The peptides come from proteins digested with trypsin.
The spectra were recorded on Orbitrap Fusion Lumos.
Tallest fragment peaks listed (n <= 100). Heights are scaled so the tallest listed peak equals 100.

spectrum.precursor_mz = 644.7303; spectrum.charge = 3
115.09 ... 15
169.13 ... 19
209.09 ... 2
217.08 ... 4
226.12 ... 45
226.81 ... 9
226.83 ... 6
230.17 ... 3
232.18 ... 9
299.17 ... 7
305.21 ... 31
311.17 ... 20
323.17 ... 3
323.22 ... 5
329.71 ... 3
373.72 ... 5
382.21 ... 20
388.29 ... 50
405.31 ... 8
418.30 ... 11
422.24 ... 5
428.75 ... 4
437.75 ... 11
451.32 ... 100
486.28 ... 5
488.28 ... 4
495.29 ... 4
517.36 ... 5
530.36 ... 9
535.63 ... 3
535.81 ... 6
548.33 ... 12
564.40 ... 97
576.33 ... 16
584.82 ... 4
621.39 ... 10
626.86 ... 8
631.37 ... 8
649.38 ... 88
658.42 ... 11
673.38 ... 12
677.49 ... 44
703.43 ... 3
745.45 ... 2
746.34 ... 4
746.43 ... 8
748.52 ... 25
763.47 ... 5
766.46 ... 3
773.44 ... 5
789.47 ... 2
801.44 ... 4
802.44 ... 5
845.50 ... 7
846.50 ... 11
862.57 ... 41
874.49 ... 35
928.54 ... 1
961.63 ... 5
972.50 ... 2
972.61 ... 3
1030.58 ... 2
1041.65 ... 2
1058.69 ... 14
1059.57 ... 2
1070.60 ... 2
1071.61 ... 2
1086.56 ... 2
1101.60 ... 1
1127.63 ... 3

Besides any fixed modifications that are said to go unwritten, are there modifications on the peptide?
Modified: yes (a TMTpro tag on K3 and a TMTpro tag on K12).

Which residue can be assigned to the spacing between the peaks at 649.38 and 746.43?
A residue mass of 97.05, that of proline (P), matches the observed gap of 97.05.

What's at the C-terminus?
Residue: lysine (K).

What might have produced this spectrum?
TDK(tmtpro)PQPVNALLK(tmtpro)
Conf.: secure
Alternative assignments: -

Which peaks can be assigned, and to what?
451.32 -> y1; 564.40 -> y2; 677.49 -> y3; 748.52 -> y4; 862.57 -> y5; 961.63 -> y6; 1058.69 -> y7; 217.08 -> b2; 649.38 -> b3; 746.43 -> b4; 373.72 -> b4 2+; 874.49 -> b5; 437.75 -> b5 2+; 486.28 -> b6 2+; 1070.60 -> b7; 535.81 -> b7 2+; 1041.65 -> y7-NH3; 631.37 -> b3-H2O; 428.75 -> b5-H2O 2+; 621.39 -> a3; 846.50 -> a5; 226.12 -> int(PQ); 299.17 -> int(NAL); 311.17 -> int(PVN); 323.17 -> int(PQP); 382.21 -> int(PVNA); 422.24 -> int(PQPV); 495.29 -> int(PVNAL); 530.36 -> int(K(tmtpro)P); 548.33 -> int(DK(tmtpro)); 658.42 -> int(K(tmtpro)PQ); 773.44 -> int(DK(tmtpro)PQ); 305.21 -> whole tag; 1071.61 -> b7 isotope